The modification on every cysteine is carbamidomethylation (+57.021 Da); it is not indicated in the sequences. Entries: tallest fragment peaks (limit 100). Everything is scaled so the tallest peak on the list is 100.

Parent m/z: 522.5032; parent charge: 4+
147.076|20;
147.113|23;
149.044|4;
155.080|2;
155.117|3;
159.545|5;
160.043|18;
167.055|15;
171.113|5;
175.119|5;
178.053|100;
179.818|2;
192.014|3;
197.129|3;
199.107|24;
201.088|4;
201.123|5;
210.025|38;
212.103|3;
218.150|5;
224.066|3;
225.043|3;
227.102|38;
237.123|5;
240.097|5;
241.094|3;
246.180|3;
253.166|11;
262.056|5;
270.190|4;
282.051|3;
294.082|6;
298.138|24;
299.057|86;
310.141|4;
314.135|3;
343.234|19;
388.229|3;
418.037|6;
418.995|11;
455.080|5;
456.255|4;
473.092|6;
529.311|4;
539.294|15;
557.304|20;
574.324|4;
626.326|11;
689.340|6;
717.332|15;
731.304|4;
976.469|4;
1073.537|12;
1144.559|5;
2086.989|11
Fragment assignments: y1 = 147.113 | y2 = 246.180 | b2-NH3 = 253.166 | b2 = 270.190 | PEA internal = 298.138 | PTD internal = 314.135 | y3 = 343.234 | b4 = 456.255 | a5 = 529.311 | b5-H2O = 539.294 | b5 = 557.304 | a6 = 689.340 | b6 = 717.332 | PTDECK internal = 731.304 | y8 = 976.469 | y9 = 1073.537 | y10 = 1144.559 | p = 2086.989
Match: LREGTCPEAPTDECKPVK
Est. probability: 99%
Other candidates: none
Matched intensity: 28% | Source protein: Serotransferrin (TF, P02787) | Protein positions: 345-362 | Precursor neutral mass: 2085.984 Da | Specificity: one end was not made by the enzyme

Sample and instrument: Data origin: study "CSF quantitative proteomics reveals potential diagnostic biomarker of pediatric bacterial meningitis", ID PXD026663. This sample is of Homo sapiens origin. Recorded for this sample: material: cerebrospinal fluid. Digest: trypsin. MS instrument: Q Exactive. Peaks come from MaxQuant's processed lists, in which most multiply charged fragments are given as 1+.